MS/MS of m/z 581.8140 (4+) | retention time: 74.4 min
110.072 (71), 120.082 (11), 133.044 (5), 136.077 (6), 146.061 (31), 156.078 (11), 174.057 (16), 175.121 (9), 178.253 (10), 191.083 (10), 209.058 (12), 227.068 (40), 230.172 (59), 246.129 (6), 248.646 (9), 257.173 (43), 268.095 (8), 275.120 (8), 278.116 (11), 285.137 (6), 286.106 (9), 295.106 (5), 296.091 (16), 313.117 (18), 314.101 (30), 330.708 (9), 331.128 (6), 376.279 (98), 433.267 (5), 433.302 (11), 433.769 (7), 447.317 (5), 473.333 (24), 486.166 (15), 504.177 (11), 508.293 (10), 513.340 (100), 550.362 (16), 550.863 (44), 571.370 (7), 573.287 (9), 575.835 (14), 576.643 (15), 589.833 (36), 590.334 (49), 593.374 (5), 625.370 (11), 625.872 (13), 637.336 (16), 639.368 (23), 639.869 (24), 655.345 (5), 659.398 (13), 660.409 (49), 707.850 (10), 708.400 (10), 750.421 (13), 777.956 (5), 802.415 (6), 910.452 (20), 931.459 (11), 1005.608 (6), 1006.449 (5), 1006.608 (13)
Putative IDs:
#1 [+229.1629]-DYK[+229.1629]PSEVHC[+57.0215]IEYIGR 0.99
Mods: a TMT 6/10/11-plex tag on the N-terminus, a TMT 6/10/11-plex tag on K3 and carbamidomethylation on C9
Theoretical neutral mass: 2323.2036 Da
Intensity explained: 29%
Bond coverage: 8 of 14
Source protein: Transcriptional regulator, MarR family (Dhaf_2461, B8FU75)
Residues: 32-46
Order taken from the database: D1-K3, P4-E6, Y12-G14
Ions assigned:
mz,ion
110.07,imm(H)
133.04,imm(C(cam))
136.08,imm(Y)
175.12,y1
230.17,tag ion
433.27,b3 2+
508.29,y4
589.83,b6 2+
590.33,b6 2+ isotope
637.34,y5
639.37,b7 2+
639.87,b7 2+ isotope
750.42,y6
910.45,y7

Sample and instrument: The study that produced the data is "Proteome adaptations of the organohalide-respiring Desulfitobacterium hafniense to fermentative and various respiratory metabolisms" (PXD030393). Taxonomy: Desulfitobacterium hafniense DCB-2. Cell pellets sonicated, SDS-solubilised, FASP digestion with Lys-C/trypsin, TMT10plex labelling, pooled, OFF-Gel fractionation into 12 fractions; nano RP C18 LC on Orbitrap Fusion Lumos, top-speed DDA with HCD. Sample details: strain: DCB-2; material: cells; extract: OFF-Gel peptide fraction; fraction: 05. Digestion enzyme: trypsin. How were the spectra acquired? On Orbitrap Fusion Lumos, using HCD.